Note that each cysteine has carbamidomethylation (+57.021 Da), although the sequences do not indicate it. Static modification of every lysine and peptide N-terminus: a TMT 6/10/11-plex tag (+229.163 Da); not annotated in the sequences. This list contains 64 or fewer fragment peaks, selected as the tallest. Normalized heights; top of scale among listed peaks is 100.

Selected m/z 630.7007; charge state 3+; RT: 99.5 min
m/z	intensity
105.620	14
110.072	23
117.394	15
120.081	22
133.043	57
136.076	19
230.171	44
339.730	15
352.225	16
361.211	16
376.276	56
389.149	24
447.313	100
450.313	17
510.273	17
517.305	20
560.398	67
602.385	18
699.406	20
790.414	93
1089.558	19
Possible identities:
1. MVGLCLDAAAVLAK: secure, 99%
Modified residues: only the fixed ones
Molecular formula: C78[13C]8H150N18[15N]2O22S2
Calculated monoisotopic mass: 1889.0884 Da
Precursor mass error: -4.3 ppm
Explained intensity: 72%
Backbone bonds with an ion: 7 of 13
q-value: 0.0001
Source protein: Pyruvate dehydrogenase E1 component subunit beta (pdhb, Q7T368)
Neutral mass: 1889.080 Da
Matched peaks:
y2	447.31
b5	790.41
y3	560.40
C(cam) immonium	133.04
y1	376.28
cleaved tag	230.17
int. CLD	389.15
b3	517.31
b8	1089.56
b1	361.21

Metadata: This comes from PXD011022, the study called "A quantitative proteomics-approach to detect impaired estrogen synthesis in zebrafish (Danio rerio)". Sampled organism(s): Danio rerio. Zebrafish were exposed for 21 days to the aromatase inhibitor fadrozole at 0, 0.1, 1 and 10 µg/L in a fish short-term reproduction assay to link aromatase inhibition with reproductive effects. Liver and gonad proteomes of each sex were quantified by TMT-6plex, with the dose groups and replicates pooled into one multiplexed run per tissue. Sample conditions: material: liver; time: 21 days exposure. Proteins were proteolysed with trypsin. Instrument used: Q Exactive.